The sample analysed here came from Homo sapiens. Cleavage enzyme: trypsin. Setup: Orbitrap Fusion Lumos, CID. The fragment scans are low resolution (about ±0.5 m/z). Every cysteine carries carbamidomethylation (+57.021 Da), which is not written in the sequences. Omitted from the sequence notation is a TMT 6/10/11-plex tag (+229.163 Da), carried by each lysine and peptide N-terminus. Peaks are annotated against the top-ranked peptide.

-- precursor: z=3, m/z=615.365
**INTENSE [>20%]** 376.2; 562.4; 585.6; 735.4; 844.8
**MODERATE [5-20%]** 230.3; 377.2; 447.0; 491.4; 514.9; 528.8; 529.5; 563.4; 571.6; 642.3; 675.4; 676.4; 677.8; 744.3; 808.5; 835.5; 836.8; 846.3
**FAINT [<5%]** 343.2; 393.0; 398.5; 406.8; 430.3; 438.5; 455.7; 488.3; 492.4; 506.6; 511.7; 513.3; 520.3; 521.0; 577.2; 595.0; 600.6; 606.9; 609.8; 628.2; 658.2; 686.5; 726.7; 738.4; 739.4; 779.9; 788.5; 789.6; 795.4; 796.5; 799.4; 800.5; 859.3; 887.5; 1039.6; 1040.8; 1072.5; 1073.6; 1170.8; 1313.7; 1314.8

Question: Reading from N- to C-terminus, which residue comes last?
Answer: Lysine, written K.

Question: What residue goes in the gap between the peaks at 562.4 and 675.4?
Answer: Gap 113.0: leucine or isoleucine (L/I), residue mass 113.1.

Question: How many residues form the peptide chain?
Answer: The peptide has 13 residues.

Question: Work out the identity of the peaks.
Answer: y1 (376.2), y1 iso1 (377.2), b6++ (406.8), y2 (491.4), y2 iso1 (492.4), b3-NH3 (513.3), b8++ (528.8), y3 (562.4), y3 iso1 (563.4), b9++ (585.6), b10++ (642.3), y10++ (658.2), y4 (675.4), y4 iso1 (676.4), b11++ (677.8), b12++ (735.4), b5-NH3 (738.4), b5-NH3 iso1 (739.4), y5 (788.5)

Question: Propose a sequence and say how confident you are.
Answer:
1) GSRPQGPFLIADK - 99%

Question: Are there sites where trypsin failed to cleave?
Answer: None present.

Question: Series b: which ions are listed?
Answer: b6, b8, b9, b10, b11 and b12.

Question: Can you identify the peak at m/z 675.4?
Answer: That peak, m/z 675.4, is y4: the last 4 residues (IADK), charge 1+.